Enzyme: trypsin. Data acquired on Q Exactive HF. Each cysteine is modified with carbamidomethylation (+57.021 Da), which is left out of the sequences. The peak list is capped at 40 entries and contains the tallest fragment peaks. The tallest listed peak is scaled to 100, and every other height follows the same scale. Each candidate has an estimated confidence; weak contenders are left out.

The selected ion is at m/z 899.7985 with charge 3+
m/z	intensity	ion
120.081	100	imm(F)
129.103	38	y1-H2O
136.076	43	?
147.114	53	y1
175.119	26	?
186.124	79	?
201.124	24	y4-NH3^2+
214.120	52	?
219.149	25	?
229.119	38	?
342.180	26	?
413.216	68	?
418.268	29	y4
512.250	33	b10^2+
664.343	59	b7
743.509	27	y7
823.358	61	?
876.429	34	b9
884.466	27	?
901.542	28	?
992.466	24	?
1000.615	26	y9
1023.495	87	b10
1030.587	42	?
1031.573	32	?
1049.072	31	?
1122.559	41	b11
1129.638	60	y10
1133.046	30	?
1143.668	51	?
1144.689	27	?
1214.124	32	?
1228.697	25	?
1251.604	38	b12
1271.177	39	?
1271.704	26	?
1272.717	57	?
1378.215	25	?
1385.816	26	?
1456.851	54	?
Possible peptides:
1. AAIHAEAPDFVEMSVEQEILVTGIK [high]
Modifications: none | Molecular formula: C120H193N29O39S | Cleavages seen: 10 of 24 | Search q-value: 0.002 | Neutral mass: 2696.374 Da | Stretches of unproven order: A1-A7, P8-D9, M13-V15, Q17-E18, I19-V21, T22-I24